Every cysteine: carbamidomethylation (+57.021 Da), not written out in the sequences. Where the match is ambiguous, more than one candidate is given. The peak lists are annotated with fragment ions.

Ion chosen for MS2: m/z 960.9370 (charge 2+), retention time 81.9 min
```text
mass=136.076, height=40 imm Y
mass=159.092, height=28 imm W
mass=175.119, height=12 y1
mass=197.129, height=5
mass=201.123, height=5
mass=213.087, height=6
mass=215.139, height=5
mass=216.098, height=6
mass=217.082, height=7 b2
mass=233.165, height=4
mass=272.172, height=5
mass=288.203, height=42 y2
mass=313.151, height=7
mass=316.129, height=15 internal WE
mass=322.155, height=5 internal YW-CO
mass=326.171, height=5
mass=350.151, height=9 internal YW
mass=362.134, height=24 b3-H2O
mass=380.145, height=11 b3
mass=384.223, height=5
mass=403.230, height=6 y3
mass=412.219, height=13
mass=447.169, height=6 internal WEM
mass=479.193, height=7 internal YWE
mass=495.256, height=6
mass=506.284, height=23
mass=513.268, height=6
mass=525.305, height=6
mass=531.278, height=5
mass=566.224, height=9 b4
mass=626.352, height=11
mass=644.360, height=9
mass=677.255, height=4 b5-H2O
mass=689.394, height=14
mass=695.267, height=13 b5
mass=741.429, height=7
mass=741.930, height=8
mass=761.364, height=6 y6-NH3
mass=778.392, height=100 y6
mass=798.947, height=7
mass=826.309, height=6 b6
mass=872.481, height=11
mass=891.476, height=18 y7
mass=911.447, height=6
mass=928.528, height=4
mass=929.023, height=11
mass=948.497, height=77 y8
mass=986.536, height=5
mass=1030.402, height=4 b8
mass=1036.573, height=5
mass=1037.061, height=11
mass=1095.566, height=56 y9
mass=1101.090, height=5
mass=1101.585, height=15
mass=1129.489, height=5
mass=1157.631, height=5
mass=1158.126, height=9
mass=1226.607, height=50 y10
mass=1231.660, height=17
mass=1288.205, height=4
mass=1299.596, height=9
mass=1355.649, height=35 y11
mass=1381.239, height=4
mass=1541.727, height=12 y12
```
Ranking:
  N[+0.9840]TYWEMFGLPMFDLR (prob. 98%)
Calculated mass: 1919.8586 Da; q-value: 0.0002; Neutral mass: 1919.859 Da

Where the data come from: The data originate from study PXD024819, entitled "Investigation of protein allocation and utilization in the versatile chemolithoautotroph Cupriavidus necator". Species sampled: Cupriavidus necator H16. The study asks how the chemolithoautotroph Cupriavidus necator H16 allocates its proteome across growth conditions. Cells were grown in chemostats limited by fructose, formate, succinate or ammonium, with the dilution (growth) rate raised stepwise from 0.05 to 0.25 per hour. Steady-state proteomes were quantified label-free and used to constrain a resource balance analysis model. Experimental condition: strain: H16 (DSM 428); genome: GCA_000009285.2; material: whole cells; setting: chemostat steady state; medium: minimal medium, ammonium limitation (fructose carbon source); dilution rate: 0.20 per hour. The peptides result from digestion with trypsin. The peptide ions were fragmented by HCD; the mass spectrometer was Q Exactive HF.